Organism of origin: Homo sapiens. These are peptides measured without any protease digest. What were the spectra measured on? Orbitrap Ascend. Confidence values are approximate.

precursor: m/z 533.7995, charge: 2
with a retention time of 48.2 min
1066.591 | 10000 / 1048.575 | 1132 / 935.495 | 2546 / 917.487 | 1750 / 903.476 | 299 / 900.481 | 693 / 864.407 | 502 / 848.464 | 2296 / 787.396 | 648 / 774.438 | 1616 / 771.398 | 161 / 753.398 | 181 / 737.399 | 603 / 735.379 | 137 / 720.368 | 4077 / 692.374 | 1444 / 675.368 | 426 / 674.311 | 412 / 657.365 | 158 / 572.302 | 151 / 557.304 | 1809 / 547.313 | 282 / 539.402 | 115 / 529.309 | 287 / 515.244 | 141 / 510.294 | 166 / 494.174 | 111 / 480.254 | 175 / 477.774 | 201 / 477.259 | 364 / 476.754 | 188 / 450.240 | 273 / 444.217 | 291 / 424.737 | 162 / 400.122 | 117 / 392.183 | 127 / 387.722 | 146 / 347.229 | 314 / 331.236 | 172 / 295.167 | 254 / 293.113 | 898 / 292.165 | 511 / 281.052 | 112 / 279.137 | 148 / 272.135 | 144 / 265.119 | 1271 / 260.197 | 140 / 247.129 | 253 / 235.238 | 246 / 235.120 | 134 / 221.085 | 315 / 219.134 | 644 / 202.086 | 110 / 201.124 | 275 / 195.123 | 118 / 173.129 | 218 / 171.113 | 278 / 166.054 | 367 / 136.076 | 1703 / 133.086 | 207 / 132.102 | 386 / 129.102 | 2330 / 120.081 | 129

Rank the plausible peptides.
{"RDTALYKSL": 0.99}

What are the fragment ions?
y1 = 132.10; Y immonium = 136.08; y2-H2O = 201.12; y2 = 219.13; b2 = 272.14; y3 = 347.23; b7++ = 424.74; b4 = 444.22; y4 = 510.29; a5 = 529.31; b5 = 557.30; a6 = 692.37; b6 = 720.37; b7 = 848.46; b8-H2O = 917.49; b8 = 935.50; precursor = 1066.59
Likely co-fragmented peptide: YEVQSEAKL/2 at m/z 533.78, with y2 = 260.20; b2 = 293.11; y3 = 331.24; b3 = 392.18; y5 = 547.31; y6 = 675.37; y7 = 774.44; y8 = 903.48